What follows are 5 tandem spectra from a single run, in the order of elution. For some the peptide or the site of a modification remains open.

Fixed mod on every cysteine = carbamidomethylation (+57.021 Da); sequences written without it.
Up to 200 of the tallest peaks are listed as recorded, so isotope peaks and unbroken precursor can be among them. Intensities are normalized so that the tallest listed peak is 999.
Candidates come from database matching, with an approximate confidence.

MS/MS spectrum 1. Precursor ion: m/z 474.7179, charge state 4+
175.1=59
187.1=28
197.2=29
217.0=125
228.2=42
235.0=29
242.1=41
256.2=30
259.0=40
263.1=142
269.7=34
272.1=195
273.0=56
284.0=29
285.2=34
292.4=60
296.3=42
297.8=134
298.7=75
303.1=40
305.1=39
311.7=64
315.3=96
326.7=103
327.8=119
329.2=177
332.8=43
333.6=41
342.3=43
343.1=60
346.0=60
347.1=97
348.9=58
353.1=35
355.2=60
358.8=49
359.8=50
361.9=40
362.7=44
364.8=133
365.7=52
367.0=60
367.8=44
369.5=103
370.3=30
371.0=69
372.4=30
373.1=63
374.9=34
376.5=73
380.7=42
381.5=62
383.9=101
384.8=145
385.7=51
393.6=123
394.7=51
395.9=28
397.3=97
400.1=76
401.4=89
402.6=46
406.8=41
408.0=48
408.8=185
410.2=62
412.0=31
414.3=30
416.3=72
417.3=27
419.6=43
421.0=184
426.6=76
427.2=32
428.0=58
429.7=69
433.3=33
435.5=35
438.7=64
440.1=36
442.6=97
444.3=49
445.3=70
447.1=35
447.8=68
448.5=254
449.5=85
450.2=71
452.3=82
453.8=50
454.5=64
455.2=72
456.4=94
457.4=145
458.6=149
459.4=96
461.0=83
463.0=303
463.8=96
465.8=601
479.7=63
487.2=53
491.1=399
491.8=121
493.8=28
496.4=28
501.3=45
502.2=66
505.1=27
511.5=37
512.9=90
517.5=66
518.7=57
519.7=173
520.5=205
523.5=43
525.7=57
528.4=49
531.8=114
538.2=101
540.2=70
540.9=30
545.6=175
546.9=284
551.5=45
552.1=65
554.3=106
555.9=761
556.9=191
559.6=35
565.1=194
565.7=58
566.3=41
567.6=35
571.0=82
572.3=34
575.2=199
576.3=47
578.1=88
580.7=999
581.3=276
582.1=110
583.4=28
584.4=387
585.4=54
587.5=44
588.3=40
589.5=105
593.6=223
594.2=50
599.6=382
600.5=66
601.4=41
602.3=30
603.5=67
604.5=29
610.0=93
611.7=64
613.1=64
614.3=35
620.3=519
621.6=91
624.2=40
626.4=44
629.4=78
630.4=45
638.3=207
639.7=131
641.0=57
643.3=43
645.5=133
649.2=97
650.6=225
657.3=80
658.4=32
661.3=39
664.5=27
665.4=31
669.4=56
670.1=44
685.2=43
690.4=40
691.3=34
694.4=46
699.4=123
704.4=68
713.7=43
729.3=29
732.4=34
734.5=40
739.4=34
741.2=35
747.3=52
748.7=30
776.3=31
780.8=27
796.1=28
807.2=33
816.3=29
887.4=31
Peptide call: no peptide assigned
Measured neutral mass: 1894.842 Da

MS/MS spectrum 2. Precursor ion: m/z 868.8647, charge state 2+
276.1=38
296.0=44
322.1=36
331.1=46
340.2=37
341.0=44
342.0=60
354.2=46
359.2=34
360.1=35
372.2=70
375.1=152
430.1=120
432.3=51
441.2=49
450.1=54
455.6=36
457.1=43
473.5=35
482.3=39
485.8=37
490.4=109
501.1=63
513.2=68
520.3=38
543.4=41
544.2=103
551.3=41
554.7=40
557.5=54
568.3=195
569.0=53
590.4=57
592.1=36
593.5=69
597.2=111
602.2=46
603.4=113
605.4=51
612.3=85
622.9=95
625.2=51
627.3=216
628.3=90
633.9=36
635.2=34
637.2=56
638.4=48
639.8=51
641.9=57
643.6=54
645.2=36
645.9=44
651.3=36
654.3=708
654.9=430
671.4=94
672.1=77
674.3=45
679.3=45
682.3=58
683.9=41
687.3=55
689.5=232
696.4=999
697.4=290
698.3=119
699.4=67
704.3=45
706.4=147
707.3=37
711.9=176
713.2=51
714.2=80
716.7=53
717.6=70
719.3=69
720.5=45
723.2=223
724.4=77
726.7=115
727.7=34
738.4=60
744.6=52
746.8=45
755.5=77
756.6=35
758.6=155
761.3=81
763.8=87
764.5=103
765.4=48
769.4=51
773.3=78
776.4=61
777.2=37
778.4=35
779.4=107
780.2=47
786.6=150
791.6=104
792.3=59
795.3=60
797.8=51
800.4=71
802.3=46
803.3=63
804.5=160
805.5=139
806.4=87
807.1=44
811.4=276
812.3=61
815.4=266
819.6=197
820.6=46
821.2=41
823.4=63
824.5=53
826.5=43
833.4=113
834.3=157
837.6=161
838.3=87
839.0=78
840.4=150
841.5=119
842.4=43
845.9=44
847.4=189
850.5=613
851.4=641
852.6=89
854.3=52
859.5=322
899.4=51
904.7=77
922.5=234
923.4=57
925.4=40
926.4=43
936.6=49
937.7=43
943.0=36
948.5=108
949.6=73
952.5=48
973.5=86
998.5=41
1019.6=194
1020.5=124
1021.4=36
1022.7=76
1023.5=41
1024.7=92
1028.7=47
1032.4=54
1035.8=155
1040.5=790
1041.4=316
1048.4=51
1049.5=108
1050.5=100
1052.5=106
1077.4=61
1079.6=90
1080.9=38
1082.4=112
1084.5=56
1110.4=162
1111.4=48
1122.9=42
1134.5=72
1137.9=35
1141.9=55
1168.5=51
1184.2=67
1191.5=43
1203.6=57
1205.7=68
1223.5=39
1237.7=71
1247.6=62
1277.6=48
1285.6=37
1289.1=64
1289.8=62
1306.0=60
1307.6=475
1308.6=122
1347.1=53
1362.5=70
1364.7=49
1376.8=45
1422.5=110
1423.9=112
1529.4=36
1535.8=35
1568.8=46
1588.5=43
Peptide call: GPCDPCQGTHHDLSR
Confidence in the match: confident
Elemental formula: C68H105N25O25S2 | Precursor error: -0.4 ppm | Measured neutral mass: 1735.715 Da
Peak identities:
654.3,y11++
1307.6,y11
859.5,p-H2O++
815.4,b7
922.5,y8
627.3,y5
847.4,y7-H2O
711.9,y12++
1110.4,b10
375.1,y3
840.4,y14++
1308.6,y11 isotope
430.1,b4
1422.5,y12
490.4,y4
764.5,y6
1050.5,y9
628.3,y5 isotope
973.5,b9
1362.5,b12
923.4,y8 isotope
687.3,b6
854.3,b8-H2O
765.4,y6 isotope
1111.4,b10 isotope

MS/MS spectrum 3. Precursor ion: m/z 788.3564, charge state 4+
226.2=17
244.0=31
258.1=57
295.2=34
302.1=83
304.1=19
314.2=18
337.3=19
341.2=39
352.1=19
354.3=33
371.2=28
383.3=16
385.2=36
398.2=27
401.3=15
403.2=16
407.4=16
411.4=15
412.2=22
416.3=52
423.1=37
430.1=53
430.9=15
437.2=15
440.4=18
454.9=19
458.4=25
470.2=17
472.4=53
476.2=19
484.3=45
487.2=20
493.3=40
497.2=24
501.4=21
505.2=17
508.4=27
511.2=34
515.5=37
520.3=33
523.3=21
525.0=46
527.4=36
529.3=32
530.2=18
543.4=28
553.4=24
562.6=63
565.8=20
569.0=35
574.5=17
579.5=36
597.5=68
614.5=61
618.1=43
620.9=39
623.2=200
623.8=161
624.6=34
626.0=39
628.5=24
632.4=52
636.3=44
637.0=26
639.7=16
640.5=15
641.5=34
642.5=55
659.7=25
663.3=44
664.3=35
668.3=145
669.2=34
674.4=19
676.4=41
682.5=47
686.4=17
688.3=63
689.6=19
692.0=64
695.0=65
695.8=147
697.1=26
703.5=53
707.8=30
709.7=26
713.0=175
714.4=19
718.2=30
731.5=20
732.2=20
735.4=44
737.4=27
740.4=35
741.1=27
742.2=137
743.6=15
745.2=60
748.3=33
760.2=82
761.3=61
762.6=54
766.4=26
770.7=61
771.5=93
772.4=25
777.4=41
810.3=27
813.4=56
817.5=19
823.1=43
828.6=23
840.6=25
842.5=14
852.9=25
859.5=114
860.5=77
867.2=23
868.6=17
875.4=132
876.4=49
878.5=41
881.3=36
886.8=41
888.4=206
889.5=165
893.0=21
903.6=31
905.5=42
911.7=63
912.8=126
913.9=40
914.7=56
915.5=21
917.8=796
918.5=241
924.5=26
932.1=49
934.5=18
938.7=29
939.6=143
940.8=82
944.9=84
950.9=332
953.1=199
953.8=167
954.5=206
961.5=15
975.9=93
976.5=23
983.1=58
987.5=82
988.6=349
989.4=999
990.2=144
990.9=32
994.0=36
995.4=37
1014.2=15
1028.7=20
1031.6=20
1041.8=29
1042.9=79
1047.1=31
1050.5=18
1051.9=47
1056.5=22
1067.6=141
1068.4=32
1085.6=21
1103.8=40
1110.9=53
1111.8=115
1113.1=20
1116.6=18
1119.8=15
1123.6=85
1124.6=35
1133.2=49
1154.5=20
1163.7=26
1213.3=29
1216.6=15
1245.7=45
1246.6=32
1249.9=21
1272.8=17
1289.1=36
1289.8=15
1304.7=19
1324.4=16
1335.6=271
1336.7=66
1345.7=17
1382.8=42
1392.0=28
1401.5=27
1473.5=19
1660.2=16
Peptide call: SVDVSSFAHHPCTQASGHPCLN(+0.98)GASCLPR
Confidence in the match: probable
Elemental formula: C130H200N42O44S3 | Precursor error: +3.1 ppm | Measured neutral mass: 3149.396 Da
Peak identities:
917.8,y25+++
988.6,y9
950.9,y26+++
888.4,y24+++
953.8,b18++
668.3,b19+++
1067.6,b10
875.4,y8
859.5,y23+++
302.1,b3
760.2,y7
703.5,y6
632.4,y5
876.4,y8 isotope
1245.7,y11
1382.8,y12
1246.6,y11 isotope
1068.4,b10 isotope

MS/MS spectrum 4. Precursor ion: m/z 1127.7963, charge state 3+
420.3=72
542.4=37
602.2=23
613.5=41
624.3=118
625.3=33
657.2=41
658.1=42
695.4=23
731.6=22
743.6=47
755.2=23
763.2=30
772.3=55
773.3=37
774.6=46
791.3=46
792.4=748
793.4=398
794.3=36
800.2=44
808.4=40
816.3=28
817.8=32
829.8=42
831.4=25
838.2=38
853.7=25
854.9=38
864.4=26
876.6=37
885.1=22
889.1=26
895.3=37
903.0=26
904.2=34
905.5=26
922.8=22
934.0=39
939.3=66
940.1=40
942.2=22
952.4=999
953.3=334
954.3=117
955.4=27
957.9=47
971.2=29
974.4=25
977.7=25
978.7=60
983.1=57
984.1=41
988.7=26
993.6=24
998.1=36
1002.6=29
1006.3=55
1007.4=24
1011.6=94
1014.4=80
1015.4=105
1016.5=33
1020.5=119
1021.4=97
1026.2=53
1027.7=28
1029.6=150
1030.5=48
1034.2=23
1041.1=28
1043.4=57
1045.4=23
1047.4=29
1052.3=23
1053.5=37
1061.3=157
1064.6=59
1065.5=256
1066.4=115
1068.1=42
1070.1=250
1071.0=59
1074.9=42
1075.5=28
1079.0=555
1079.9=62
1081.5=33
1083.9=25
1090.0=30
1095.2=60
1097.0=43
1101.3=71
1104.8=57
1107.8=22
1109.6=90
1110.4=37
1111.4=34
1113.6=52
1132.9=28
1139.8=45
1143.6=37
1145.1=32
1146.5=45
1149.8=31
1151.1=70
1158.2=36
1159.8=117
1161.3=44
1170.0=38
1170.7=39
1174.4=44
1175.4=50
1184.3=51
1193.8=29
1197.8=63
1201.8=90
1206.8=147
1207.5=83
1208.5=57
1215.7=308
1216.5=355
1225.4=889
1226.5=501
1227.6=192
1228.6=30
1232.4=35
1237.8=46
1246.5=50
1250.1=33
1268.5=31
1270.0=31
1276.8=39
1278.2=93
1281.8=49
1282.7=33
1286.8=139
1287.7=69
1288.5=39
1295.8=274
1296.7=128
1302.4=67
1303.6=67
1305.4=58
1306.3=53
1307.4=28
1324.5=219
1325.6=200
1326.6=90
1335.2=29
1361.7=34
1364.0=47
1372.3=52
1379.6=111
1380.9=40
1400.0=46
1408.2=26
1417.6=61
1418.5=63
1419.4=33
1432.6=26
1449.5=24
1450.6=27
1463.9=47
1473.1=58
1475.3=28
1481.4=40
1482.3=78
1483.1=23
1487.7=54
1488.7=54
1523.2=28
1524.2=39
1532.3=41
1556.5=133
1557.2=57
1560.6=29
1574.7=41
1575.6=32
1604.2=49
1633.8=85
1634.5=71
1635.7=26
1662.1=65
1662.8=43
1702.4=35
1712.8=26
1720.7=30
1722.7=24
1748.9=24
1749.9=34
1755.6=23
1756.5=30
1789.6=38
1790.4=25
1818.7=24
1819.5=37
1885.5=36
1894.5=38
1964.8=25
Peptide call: DRPCQN(+0.98)GGQCQDSESSSYVCICPAGFTGSR
Confidence in the match: probable
Elemental formula: C133H205N43O53S4 | Precursor error: +3.5 ppm | Measured neutral mass: 3380.367 Da
Peak identities:
952.4,y9
1225.4,y11
792.4,y8
1079.0,b19++
1226.5,y11 isotope
793.4,y8 isotope
953.3,y9 isotope
1215.7,b21++
1295.8,b22++
1065.5,y10
1070.1,b19-H2O++
1324.5,y12
1325.6,y12 isotope
1029.6,b18++
1020.5,b18-H2O++
624.3,y6
1066.4,y10 isotope
1379.6,b24++
1633.8,y29++
1207.5,y11-H2O
1014.4,b9
420.3,y4
1302.4,b11
1303.6,b11 isotope
1417.6,b12
772.3,b6
1488.7,y13 isotope
1487.7,y13
1174.4,b10
657.2,b5
1574.7,y14
625.3,y6 isotope
1575.6,y14 isotope
1720.7,b15
1964.8,y18
695.4,y7

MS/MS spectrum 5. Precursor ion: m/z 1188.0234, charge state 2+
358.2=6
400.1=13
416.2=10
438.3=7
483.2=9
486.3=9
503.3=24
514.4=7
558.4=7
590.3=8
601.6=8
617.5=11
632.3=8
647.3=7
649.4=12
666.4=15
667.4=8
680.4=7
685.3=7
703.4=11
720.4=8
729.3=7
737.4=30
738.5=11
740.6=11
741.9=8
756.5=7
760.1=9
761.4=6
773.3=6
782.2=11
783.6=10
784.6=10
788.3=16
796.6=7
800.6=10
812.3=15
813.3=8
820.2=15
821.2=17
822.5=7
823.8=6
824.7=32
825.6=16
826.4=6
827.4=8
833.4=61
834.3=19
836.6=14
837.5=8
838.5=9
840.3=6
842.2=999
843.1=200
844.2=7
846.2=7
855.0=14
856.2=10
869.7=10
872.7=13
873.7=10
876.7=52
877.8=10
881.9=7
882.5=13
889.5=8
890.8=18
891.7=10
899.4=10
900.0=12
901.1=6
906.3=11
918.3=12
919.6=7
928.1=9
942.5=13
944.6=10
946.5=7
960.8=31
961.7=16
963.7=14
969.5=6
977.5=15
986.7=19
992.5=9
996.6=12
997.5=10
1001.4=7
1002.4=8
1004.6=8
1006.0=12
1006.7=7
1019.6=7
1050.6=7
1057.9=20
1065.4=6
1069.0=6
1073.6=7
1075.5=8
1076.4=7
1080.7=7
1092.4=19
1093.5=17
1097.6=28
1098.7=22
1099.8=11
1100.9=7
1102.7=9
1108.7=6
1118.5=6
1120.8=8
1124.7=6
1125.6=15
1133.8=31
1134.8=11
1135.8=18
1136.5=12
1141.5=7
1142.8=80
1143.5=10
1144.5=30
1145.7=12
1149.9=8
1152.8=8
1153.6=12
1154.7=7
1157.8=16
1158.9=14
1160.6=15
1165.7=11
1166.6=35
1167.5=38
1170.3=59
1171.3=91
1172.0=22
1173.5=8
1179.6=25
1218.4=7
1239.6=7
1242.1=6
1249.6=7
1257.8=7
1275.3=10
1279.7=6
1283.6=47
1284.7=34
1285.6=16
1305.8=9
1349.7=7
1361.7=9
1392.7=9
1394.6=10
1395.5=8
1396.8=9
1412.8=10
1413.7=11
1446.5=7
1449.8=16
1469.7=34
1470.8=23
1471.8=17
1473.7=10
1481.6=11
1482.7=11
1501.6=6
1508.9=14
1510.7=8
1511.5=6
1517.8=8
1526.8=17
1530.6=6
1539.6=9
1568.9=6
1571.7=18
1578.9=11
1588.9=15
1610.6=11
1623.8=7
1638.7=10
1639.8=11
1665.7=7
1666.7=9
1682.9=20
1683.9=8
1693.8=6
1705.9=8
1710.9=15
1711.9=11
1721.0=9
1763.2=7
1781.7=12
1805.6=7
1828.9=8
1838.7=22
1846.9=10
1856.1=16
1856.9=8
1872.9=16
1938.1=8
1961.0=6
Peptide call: CTCVGN(+0.98)GRGEWTCVAYSQLR
Confidence in the match: confident
Elemental formula: C97H151N31O33S3 | Precursor error: +2.9 ppm | Measured neutral mass: 2374.032 Da
Peak identities:
842.2,y14++
1283.6,y10
1469.7,y12
1284.7,y10 isotope
737.4,y6
1097.6,y9
1470.8,y12 isotope
1098.7,y9 isotope
738.5,y6 isotope

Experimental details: organism=Canis lupus familiaris. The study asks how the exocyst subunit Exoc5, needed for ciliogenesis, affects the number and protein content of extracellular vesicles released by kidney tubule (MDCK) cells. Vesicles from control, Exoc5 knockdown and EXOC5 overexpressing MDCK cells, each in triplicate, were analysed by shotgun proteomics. Sample details: strain: MDCK; material: extracellular vesicles from conditioned medium; medium: MEM with 5% exosome-depleted FBS; extract: ultracentrifugation pellet, tryptic digest. The sample was digested using trypsin. Recorded on LTQ Orbitrap Elite. MS2 resolution: low (0.5 m/z tolerance).